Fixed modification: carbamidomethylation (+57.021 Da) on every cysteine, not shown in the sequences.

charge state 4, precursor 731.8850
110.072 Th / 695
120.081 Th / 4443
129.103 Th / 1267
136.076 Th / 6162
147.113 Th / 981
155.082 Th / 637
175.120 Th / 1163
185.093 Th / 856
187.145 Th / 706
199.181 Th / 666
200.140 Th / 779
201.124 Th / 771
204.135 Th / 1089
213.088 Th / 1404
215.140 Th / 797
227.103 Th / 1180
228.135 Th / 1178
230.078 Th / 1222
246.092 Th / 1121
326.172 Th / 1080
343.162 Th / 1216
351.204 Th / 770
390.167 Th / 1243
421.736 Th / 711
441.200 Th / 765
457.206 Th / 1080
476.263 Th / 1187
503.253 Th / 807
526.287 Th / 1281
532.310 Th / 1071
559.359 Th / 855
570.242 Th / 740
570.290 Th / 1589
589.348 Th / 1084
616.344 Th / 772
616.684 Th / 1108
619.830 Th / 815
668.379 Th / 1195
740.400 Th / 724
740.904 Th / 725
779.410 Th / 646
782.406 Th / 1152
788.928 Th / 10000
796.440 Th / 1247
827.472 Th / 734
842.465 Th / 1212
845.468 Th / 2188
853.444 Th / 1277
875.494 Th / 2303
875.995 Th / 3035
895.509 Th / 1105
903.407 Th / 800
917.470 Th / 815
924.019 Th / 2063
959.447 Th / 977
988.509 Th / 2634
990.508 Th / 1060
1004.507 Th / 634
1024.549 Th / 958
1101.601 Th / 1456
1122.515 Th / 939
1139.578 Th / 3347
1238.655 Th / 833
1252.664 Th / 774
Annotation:
y1+ +R	175.120
y5+	559.359
y8+ +QDD	917.470
y9+ +A	988.509
y10+ +L	1101.601
y11+ +H	1238.655
y11++	619.830
y14++ +GIA	740.400
y15++ +P	788.928
y15+++	526.287
y16++ +L	845.468
b2+ +ND	230.078
b3+ +I	343.162
b4+ +N	457.206
b5+ +I	570.290
b8+ +YPE	959.447
b9+ +Y	1122.515
internal PG	155.082
internal TI-CO	187.145
internal IN-CO	200.140
internal TI	215.140
internal PE	227.103
internal IN	228.135
internal YPE	390.167
internal PGIAH	476.263
internal IYPE	503.253
internal PGIAHL	589.348
imm. H	110.072
imm. Y	136.076
y14++ 13C	740.904
Sequence: NDINIYPEYILPGIAHLAQDDATIVR
P(correct): 99%
Next best: none
Formula: C132H206N34O41
Monoisotopic mass: 2923.5080 Da
Error: +1.0 ppm
Intensity explained: 52%
Protein: Phosphoinositide 3-kinase regulatory subunit 4 (PIK3R4, Q99570)
Organism: Homo sapiens

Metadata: The specimen is from Homo sapiens. Sample conditions: material: bladder tissue; method: LC-MS/MS, Q Exactive HF. The digesting enzyme was trypsin. Fragmented using HCD.